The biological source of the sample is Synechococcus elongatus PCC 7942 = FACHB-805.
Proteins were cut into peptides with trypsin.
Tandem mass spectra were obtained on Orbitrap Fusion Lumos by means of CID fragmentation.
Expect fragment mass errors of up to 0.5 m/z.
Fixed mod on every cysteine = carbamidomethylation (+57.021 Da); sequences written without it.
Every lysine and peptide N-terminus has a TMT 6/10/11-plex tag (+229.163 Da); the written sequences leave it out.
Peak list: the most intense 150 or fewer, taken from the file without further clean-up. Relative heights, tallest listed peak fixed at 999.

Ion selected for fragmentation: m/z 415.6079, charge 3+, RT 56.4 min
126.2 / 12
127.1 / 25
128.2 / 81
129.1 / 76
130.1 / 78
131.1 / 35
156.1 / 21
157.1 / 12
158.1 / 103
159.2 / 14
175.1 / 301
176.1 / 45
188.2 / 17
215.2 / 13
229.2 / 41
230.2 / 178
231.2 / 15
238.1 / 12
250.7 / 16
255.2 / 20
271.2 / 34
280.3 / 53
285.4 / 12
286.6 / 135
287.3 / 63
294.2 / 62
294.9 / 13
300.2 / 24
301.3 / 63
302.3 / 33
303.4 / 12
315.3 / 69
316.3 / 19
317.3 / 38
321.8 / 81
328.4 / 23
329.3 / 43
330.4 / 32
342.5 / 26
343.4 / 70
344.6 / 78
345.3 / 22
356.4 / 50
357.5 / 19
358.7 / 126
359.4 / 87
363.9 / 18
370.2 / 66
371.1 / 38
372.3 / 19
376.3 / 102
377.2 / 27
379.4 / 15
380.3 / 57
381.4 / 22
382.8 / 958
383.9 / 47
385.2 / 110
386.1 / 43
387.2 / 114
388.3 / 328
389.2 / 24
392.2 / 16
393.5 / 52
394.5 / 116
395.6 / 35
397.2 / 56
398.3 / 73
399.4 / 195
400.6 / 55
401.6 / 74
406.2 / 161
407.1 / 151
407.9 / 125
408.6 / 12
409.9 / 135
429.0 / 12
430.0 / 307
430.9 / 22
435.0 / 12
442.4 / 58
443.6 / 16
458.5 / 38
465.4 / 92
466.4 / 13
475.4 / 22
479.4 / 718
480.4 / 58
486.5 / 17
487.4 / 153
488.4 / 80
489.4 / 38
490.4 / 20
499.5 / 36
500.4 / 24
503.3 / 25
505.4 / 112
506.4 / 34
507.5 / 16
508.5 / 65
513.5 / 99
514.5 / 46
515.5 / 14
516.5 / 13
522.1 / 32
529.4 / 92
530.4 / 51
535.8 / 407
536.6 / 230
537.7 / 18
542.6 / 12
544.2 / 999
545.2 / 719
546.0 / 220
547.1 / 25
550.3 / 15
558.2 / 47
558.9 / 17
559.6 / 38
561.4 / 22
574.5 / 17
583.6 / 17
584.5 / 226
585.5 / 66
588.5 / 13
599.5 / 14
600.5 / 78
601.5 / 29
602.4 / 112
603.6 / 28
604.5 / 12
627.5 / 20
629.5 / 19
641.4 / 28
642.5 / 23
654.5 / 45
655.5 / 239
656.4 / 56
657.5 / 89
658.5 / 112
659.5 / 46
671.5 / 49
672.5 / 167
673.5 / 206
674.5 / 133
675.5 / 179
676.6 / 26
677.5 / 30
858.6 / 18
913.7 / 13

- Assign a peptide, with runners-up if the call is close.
    KEAAVLR, 99%

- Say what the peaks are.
  479.4: b5²⁺, 535.8: b6²⁺, 430.0: b4²⁺, 175.1: y1, 409.9: prec-H2O³⁺, 358.7: b2²⁺, 394.5: b3²⁺, 387.2: y3, 658.5: y6, 158.1: y1-NH3, 529.4: y5, 659.5: y6 isotope, 458.5: y4

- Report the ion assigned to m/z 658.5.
  The peak at m/z 658.5 belongs to y6, i.e. the last 6 residues (EAAVLR), charge 1+.